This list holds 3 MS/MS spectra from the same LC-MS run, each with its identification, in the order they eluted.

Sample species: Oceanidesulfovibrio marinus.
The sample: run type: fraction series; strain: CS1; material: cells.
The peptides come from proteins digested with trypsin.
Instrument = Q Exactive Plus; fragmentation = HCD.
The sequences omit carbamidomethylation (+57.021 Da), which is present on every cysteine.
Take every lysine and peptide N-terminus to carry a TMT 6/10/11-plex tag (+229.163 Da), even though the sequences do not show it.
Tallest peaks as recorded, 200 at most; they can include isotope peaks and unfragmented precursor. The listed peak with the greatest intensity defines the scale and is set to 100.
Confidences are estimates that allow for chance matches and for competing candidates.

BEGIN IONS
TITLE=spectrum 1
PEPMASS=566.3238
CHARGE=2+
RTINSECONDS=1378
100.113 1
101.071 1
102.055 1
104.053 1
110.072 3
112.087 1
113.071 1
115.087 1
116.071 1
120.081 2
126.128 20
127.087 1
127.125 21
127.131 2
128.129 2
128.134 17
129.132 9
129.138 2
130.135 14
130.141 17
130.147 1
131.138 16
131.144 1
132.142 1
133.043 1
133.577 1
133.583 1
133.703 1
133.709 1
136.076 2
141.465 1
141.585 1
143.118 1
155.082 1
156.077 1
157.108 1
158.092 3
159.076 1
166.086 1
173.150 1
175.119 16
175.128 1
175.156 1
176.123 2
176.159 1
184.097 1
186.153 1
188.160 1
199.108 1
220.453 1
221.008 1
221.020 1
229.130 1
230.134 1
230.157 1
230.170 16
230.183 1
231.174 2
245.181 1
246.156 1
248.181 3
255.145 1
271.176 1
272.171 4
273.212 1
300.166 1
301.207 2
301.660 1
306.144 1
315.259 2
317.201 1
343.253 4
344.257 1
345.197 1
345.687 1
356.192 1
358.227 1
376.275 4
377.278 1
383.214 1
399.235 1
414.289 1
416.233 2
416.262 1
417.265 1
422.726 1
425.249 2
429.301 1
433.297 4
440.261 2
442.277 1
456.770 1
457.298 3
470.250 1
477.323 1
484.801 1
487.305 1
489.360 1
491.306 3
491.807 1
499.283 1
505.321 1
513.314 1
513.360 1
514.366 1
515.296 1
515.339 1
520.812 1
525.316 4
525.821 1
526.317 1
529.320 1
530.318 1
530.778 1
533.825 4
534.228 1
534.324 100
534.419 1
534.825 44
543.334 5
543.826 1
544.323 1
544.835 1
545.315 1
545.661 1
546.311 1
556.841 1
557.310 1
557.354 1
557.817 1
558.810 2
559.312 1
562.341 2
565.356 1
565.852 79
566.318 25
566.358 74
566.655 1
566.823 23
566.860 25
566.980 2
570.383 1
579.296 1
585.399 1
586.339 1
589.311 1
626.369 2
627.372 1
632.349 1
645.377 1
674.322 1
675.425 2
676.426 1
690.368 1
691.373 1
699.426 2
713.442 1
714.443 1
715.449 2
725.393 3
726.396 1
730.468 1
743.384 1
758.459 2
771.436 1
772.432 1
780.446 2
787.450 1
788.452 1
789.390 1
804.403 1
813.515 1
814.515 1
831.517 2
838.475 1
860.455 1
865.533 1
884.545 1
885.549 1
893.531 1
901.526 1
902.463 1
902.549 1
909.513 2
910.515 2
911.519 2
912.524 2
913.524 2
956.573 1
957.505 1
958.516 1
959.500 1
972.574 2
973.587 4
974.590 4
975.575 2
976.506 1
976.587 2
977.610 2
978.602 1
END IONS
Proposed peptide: LAEM[Oxidation]PGLR
Assignment confidence: 98%
Chemical formula: C46[13C]4H87N12[15N]O14S | Precursor mass error: +0.9 ppm
Peak assignments: 102.06 -> E immonium, 104.05 -> M immonium, 112.09 -> R-NH3 immonium, 126.13 -> tag reporter, 127.13 -> tag reporter, 127.13 -> tag reporter, 128.13 -> tag reporter, 128.13 -> tag reporter, 129.13 -> tag reporter, 129.14 -> tag reporter, 130.14 -> tag reporter, 130.14 -> tag reporter, 130.15 -> tag reporter, 131.14 -> tag reporter, 131.14 -> tag reporter, 132.14 -> tag reporter iso1, 157.11 -> y1-H2O, 158.09 -> y1-NH3, 175.12 -> y1, 176.12 -> y1 iso1, 230.17 -> intact tag, 231.17 -> intact tag iso1, 271.18 -> y2-NH3, 315.26 -> a1, 343.25 -> b1, 344.26 -> b1 iso1, 414.29 -> b2, 425.25 -> y4-NH3, 442.28 -> y4, 515.34 -> a3, 525.32 -> y5-CH4SO, 526.32 -> y5-CH4SO iso1, 534.32 -> prec-CH4SO++, 534.83 -> prec-CH4SO++ iso1, 543.33 -> b3, 566.32 -> prec++, 566.82 -> prec++ iso1, 589.31 -> y5, 626.37 -> b4-CH4SO, 627.37 -> b4-CH4SO iso1, 690.37 -> b4, 691.37 -> b4 iso1, 725.39 -> y7-CH4SO, 726.40 -> y7-CH4SO iso1, 780.45 -> b6-CH4SO, 789.39 -> y7, 893.53 -> b7-CH4SO

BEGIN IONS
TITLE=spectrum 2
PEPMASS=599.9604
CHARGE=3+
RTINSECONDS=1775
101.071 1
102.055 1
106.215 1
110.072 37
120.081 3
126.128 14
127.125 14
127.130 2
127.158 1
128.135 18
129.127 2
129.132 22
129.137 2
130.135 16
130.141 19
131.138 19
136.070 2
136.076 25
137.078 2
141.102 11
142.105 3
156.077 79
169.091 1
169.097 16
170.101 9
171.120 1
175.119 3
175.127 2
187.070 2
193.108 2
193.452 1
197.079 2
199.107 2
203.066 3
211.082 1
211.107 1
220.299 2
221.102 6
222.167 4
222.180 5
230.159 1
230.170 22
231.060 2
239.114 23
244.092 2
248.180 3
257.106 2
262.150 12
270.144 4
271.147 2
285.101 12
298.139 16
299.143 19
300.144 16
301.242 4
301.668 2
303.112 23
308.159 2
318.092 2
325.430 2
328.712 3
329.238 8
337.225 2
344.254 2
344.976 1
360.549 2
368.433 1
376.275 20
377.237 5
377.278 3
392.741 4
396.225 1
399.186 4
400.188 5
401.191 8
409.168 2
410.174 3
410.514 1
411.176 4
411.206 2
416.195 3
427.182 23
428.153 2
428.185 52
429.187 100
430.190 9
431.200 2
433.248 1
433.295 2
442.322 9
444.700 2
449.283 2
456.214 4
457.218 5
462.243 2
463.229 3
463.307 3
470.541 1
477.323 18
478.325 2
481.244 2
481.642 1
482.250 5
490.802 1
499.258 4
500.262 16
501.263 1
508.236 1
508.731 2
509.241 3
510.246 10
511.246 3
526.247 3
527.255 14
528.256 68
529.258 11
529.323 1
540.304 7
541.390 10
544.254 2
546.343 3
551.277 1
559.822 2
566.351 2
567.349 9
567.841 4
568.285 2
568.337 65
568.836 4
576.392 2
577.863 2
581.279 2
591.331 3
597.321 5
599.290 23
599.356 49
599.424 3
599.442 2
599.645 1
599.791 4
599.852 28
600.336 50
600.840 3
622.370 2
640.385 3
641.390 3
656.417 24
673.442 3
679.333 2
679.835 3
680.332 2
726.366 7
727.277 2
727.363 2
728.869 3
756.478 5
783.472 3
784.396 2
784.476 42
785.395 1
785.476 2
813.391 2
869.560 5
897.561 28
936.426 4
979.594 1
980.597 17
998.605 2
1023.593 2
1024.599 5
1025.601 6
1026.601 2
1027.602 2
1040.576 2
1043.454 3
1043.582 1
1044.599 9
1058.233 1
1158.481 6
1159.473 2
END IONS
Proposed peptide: FYGESDDDYTK
Assignment confidence: 90%
Chemical formula: C75[13C]8H118N14[15N]2O28 | Precursor mass error: +4.6 ppm
Peak assignments: 102.06 -> E immonium, 120.08 -> F immonium, 126.13 -> tag reporter, 127.13 -> tag reporter, 127.13 -> tag reporter, 128.14 -> tag reporter, 129.13 -> tag reporter, 129.13 -> tag reporter, 129.14 -> tag reporter, 130.14 -> tag reporter, 130.14 -> tag reporter, 131.14 -> tag reporter, 136.08 -> Y immonium, 137.08 -> Y immonium iso1, 230.16 -> y2-H2O++, 230.17 -> intact tag, 376.28 -> y1, 377.24 -> b1, 377.28 -> y1 iso1, 477.32 -> y2, 478.33 -> y2 iso1, 540.30 -> b2, 597.32 -> b3, 622.37 -> y3-H2O, 640.39 -> y3, 641.39 -> y3 iso1, 726.37 -> b4, 727.36 -> b4 iso1, 813.39 -> b5, 1043.45 -> b7, 1158.48 -> b8

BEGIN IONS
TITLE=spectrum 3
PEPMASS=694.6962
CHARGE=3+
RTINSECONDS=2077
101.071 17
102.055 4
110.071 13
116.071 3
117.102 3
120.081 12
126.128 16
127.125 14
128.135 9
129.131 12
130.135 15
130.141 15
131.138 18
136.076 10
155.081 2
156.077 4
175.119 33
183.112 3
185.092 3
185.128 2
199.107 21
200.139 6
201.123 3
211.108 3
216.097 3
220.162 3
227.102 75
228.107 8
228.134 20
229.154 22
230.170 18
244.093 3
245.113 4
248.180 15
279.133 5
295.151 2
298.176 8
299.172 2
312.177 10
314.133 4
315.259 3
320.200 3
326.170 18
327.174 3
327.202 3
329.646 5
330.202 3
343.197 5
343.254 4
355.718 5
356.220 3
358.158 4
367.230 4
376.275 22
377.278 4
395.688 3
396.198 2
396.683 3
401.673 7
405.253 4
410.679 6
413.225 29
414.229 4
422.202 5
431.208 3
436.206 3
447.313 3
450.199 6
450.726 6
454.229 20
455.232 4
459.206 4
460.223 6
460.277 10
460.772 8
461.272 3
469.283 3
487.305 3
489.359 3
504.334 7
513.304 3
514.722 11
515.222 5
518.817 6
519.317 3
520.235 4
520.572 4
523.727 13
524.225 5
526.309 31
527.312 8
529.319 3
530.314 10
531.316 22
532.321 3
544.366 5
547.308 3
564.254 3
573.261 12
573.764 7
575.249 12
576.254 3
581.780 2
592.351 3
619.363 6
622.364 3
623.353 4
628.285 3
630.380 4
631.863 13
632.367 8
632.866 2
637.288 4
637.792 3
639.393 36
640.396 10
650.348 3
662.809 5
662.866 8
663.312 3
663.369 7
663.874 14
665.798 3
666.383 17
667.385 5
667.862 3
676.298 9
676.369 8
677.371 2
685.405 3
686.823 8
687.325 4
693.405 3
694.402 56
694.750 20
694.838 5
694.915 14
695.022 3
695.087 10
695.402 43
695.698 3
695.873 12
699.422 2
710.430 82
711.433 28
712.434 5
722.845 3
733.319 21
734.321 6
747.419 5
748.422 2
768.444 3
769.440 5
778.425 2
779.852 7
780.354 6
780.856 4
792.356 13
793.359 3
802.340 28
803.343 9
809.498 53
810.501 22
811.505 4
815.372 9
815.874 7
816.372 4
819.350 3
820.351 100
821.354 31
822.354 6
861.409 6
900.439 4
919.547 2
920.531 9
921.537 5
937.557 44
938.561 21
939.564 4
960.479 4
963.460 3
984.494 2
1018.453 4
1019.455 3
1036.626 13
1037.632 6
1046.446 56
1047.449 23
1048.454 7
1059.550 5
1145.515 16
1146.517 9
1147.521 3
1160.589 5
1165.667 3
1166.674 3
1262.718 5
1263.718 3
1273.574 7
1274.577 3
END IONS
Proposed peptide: DDDTGSPEVQVALLTHR
Assignment confidence: 99%
Chemical formula: C85[13C]4H145N24[15N]O32 | Precursor mass error: +3.6 ppm
Peak assignments: 101.07 -> Q immonium, 102.06 -> E immonium, 110.07 -> H immonium, 126.13 -> tag reporter, 127.13 -> tag reporter, 128.14 -> tag reporter, 129.13 -> tag reporter, 130.14 -> tag reporter, 130.14 -> tag reporter, 131.14 -> tag reporter, 175.12 -> y1, 185.09 -> SP internal, 185.13 -> AL internal, 199.11 -> PE-CO internal, 200.14 -> VQ-CO internal, 227.10 -> PE internal, 228.11 -> PE internal iso1, 228.13 -> VQ internal, 230.17 -> intact tag, 295.15 -> y2-NH3, 299.17 -> QVA internal, 312.18 -> y2, 314.13 -> SPE internal, 320.20 -> y5++, 326.17 -> PEV internal, 327.17 -> PEV internal iso1, 327.20 -> VQV internal, 355.72 -> y6++, 356.22 -> y6++ iso1, 396.20 -> y3-NH3, 405.25 -> y7++, 413.23 -> y3, 414.23 -> y3 iso1, 454.23 -> PEVQ internal, 455.23 -> PEVQ internal iso1, 460.22 -> b2, 460.28 -> y8-H2O++, 460.77 -> y8-NH3++, 461.27 -> y8-NH3++ iso1, 469.28 -> y8++, 518.82 -> y9++, 519.32 -> y9++ iso1, 526.31 -> y4, 527.31 -> y4 iso1, 575.25 -> b3, 576.25 -> b3 iso1, 622.36 -> y5-NH3, 623.35 -> y11-NH3++, 631.86 -> y11++, 632.37 -> y11++ iso1, 632.87 -> y11++ iso2, 639.39 -> y5, 640.40 -> y5 iso1, 676.30 -> b4, 710.43 -> y6, 711.43 -> y6 iso1, 712.43 -> y6 iso2, 733.32 -> b5, 734.32 -> b5 iso1, 792.36 -> a6, 793.36 -> a6 iso1, 802.34 -> b6-H2O, 803.34 -> b6-H2O iso1, 809.50 -> y7, 810.50 -> y7 iso1, 811.51 -> y7 iso2, 820.35 -> b6, 821.35 -> b6 iso1, 822.35 -> b6 iso2, 919.55 -> y8-H2O, 920.53 -> y8-NH3, 921.54 -> y8-NH3 iso1, 937.56 -> y8, 938.56 -> y8 iso1, 939.56 -> y8 iso2, 1018.45 -> a8, 1019.46 -> a8 iso1, 1036.63 -> y9, 1037.63 -> y9 iso1, 1046.45 -> b8, 1047.45 -> b8 iso1, 1048.45 -> b8 iso2, 1145.52 -> b9, 1146.52 -> b9 iso1, 1147.52 -> b9 iso2, 1165.67 -> y10, 1166.67 -> y10 iso1, 1262.72 -> y11, 1263.72 -> y11 iso1, 1273.57 -> b10, 1274.58 -> b10 iso1